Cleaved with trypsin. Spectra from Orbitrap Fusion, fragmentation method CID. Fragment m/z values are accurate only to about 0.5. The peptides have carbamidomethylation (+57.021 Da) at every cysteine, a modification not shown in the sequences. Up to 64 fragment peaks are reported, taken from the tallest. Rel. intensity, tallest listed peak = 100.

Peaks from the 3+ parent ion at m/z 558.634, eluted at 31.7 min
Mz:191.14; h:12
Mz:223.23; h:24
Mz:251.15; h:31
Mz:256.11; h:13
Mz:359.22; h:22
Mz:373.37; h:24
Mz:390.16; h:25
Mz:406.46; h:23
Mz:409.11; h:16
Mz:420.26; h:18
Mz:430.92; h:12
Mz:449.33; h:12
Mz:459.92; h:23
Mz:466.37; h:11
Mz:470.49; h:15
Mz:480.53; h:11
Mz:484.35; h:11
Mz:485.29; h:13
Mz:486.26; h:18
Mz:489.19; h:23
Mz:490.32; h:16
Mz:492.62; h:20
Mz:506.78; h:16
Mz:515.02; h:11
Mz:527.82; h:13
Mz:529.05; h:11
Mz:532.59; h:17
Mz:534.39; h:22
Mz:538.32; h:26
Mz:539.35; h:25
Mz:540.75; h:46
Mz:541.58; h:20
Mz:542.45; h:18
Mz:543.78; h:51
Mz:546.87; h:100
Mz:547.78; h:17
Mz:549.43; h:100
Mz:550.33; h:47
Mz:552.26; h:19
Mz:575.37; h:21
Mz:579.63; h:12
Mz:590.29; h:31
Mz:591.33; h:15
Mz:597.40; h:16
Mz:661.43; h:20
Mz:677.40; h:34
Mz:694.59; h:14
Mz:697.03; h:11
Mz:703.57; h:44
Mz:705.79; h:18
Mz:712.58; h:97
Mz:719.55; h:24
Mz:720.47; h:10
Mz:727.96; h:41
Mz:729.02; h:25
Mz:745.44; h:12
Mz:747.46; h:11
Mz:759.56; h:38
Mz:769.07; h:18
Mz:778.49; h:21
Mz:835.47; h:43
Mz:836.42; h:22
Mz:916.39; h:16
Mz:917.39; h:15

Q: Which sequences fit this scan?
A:
1. HISMKEIGTSTVQSR [almost certain, 99%]

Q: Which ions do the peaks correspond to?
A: 390.16: y3 +QSR, 489.19: y4 +V, 590.29: y5 +T, 677.40: y6 +S, 835.47: y8 +GT, 712.58: y13++, 769.07: y14++ +I, 251.15: b2 +HI, 597.40: b5 +SMK, 420.26: b7++ +EI, 591.33: y5 isotope, 836.42: y8 isotope